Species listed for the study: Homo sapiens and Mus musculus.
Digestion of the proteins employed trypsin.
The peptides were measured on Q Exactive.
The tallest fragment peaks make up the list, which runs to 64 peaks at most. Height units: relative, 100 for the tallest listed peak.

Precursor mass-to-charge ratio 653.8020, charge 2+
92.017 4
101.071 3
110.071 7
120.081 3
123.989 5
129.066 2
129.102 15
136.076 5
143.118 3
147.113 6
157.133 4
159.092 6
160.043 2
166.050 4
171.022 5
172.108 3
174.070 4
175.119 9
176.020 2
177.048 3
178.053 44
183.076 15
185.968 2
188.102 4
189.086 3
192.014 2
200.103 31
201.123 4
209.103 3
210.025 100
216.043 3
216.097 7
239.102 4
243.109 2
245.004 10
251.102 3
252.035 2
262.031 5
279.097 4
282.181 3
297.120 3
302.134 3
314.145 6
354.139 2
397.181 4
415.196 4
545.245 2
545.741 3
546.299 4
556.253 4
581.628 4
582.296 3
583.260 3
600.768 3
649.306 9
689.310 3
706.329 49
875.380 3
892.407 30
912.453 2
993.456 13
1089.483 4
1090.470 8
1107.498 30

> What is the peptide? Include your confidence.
{"AQNTWGCGNSLR": "99%"}

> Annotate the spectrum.
101.071 Q immonium; 159.092 W immonium; 172.108 a2; 175.119 y1; 183.076 b2-17; 188.102 NT-28 internal; 200.103 b2; 201.123 SL internal; 216.097 NT internal; 243.109 QN internal; 297.120 b3-17; 314.145 b3; 397.181 b4-18; 415.196 b4; 545.245 y10-18^2; 545.741 y10-17^2; 546.299 y5; 583.260 b5-18; 649.306 y6; 706.329 y7; 875.380 y8-17; 892.407 y8; 993.456 y9; 1089.483 y10-18; 1090.470 y10-17; 1107.498 y10

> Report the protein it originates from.
Prelamin-A/C (LMNA, P02545, Homo sapiens), residues 516 to 527.

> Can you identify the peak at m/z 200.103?
The ion at m/z 200.103 is b2, corresponding to the first 2 residues (AQ), charge 1+.